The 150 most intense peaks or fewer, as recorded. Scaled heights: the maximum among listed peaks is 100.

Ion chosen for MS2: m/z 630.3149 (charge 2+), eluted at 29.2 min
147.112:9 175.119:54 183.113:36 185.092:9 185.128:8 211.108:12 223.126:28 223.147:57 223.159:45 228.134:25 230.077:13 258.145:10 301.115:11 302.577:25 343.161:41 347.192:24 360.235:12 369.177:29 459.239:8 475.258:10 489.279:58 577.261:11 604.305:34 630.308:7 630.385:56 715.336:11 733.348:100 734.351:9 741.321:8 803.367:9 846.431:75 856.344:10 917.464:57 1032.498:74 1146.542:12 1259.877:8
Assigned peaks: 175.119 [y1], 360.235 [y3], 489.279 [y4], 604.305 [y5], 733.348 [y6], 846.431 [y7], 917.464 [y8], 459.239 [y8^2], 1032.498 [y9], 1146.542 [y10], 228.134 [b2], 343.161 [b3], 715.336 [y6-H2O], 211.108 [b2-NH3], 185.128 [int(AI)], 230.077 [int(ND)], 301.115 [int(NDA)], 734.351 [y6+i]
Peptide call: LNDAIEDEGKR
How sure: high, 99%
Calculated monoisotopic mass: 1258.6153 Da
Share of listed intensity explained: 61%
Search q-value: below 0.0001
From protein: Uncharacterized protein At2g17340 family (KK1_000935, A0A151SIY8)
Protein positions: 141-151
Protein's organism: Cajanus cajan
Residues the ladder does not order: G9-K10

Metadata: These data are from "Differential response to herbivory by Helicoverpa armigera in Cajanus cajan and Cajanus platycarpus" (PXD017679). Sample organism: Cajanus cajan. Leaf proteomes of pod borer susceptible Cajanus cajan and resistant wild relative Cajanus platycarpus are compared after Helicoverpa armigera herbivory. The design likely includes control and herbivore-fed leaves at time points such as 96 h. The proteins underwent trypsin digestion. Mass spectrometer: Q Exactive HF.